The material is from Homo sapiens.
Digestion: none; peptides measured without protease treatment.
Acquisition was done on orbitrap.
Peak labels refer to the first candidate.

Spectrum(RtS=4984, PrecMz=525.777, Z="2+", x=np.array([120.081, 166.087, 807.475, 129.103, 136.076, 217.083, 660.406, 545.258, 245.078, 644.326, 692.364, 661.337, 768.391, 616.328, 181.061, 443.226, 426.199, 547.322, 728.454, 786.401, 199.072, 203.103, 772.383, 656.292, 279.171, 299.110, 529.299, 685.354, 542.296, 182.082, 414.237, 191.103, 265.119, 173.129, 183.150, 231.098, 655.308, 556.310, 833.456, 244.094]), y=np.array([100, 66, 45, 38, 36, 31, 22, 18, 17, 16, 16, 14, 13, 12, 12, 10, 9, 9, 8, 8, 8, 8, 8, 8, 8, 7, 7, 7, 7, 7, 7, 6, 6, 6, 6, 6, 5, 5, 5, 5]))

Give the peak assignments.
120.081 imm(F), 166.087 y1, 203.103 a2, 231.098 b2, 279.171 y2, 414.237 int KADV, 545.258 b5, 616.328 a6, 644.326 b6, 692.364 y6, 772.383 b7

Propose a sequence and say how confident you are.
TEKADVQLF
Confidence in the match: high
Probably co-isolated: NEKALETVF (2+), giving 244.094 b2, 443.226 b4, 556.310 b5, 685.354 b6, 786.401 b7